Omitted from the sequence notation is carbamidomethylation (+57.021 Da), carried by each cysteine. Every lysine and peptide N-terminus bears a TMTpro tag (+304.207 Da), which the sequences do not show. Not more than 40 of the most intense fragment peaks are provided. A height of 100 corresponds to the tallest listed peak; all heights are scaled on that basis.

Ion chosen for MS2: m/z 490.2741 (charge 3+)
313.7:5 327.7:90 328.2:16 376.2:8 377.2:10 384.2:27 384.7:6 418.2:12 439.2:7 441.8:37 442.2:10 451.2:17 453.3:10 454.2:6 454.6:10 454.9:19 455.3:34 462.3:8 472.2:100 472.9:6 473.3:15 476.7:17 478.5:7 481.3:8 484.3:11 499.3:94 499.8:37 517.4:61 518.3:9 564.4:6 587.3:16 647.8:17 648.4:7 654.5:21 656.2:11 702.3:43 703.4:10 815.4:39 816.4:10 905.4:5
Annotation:
472.2  y4
587.3  y5 +D
702.3  y6 +D
815.4  y7 +L
476.7  y8^2 +H
418.2  b1 +L
517.4  b2 +V
654.5  b3 +H
327.7  b3^2
384.2  b4^2 +L
441.8  b5^2 +D
499.3  b6^2 +D
647.8  b9^2 +PAE
484.3  prec-18^3
518.3  b2 isotope
703.4  y6 isotope
816.4  y7 isotope
Matches:
#1 LVHLDDPAER - 0.99
Modifications: only the fixed ones
Mass error: -0.1 ppm
Intensity explained: 70%
Backbone bonds with an ion: 7 of 9
Protein: Flavodoxin reductases (Ferredoxin-NADPH reductases) family 1 (KY5_0839, A0A291Q2Z0)
Residues: 122-131
Protein's organism: Streptomyces formicae
Neutral mass: 1467.800 Da
Order not fixed by the main ion series: P7-E9

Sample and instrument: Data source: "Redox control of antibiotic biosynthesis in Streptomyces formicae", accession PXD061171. The origin of the sample is Streptomyces formicae. Sample details: material: whole-cell biomass; medium: SFM agar; time: 5 days growth. enzyme=trypsin. Mass spectrometer: Orbitrap Eclipse. Fragmentation method: CID. Low-resolution MS/MS; allow 0.5 m/z on fragment masses.